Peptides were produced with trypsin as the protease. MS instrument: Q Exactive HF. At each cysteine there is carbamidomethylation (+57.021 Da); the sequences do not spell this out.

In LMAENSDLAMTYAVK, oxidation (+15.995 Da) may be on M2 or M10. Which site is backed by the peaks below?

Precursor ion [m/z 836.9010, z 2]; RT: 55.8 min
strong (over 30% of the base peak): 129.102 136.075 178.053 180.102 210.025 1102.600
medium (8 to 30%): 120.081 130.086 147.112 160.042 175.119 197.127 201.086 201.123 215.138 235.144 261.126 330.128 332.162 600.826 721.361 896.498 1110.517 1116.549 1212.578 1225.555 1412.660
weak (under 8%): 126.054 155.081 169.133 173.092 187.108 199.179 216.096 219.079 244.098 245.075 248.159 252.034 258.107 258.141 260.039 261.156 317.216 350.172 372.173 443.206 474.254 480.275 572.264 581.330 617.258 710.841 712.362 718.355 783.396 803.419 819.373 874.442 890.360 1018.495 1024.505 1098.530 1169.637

M2, not M10, is consistent with b2 at 261.126, b3 at 332.162 and y13 at 1412.660. It is on M2, making the peptide LM(+15.99)AENSDLAMTYAVK.

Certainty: almost certain
Explained peaks: 129.102 y1-H2O, 130.086 y1-NH3, 136.075 Imm-Y, 147.112 y1, 197.127 b2-CH4SO, 261.126 b2, 317.216 y3, 332.162 b3, 480.275 y4, 581.330 y5, 712.362 y6, 783.396 y7, 896.498 y8, 1098.530 y10, 1212.578 y11, 1412.660 y13